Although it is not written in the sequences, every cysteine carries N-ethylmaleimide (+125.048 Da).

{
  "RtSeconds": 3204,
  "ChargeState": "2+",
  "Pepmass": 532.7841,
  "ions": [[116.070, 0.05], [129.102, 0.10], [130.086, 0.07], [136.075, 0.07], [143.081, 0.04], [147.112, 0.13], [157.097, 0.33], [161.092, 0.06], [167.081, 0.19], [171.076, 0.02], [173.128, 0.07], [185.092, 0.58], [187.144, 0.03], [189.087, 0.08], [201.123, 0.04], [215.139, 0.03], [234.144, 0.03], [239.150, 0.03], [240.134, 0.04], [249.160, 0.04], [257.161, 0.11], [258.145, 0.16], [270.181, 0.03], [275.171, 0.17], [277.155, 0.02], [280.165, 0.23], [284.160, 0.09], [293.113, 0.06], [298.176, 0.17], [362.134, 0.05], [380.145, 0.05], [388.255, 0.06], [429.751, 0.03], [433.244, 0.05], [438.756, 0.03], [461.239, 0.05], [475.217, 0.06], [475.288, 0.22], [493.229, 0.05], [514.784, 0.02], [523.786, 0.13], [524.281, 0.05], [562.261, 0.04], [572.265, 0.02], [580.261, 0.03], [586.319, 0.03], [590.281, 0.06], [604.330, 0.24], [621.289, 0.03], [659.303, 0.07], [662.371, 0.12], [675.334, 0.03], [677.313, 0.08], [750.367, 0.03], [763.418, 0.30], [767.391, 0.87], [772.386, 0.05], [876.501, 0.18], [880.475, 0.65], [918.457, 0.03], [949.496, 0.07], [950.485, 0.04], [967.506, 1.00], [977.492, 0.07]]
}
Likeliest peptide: PSIYESIQK (secure)
Theoretical neutral mass: 1063.5550 Da | Mass error: -1.2 ppm | Intensity explained: 79% | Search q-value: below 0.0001 | Measured neutral mass: 1063.554 Da | Cleavage: one end was not made by the enzyme | Residues whose order the peaks leave open: none
Labelled peaks: {"y1-H2O": 129.102, "y1-NH3": 130.086, "Y immonium": 136.075, "y1": 147.112, "a2": 157.097, "b2-H2O": 167.081, "int(SI-CO)": 173.128, "b2": 185.092, "int(SI)": 201.123, "int(IY-CO)": 249.160, "y2-H2O": 257.161, "y2-NH3": 258.145, "a3": 270.181, "y2": 275.171, "int(IY)": 277.155, "b3-H2O": 280.165, "int(YE)": 293.113, "b3": 298.176, "int(YES-H2O)": 362.134, "int(YES)": 380.145, "y3": 388.255, "a4": 433.244, "b4": 461.239, "y4": 475.288, "int(SIYE)": 493.229, "y5-H2O": 586.319, "b5": 590.281, "y5": 604.330, "b6-H2O": 659.303, "b6": 677.313, "y6-NH3": 750.367, "y6": 767.391, "b7-H2O": 772.386, "y7": 880.475, "b8": 918.457, "y8-H2O": 949.496, "y8-NH3": 950.485, "y8": 967.506}

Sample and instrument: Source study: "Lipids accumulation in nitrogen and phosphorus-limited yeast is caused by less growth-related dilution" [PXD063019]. The study's record names Yarrowia lipolytica and Rhodotorula toruloides. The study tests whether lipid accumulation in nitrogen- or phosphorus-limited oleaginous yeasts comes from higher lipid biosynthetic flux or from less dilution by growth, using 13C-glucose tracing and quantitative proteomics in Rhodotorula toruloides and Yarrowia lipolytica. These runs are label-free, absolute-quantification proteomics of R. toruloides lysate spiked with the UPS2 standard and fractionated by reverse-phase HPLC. Sample conditions: strain: IFO0880; material: cells; method: label-free data-dependent acquisition, Orbitrap Fusion Lumos. Proteolysis: trypsin. Ion dissociation was performed by HCD.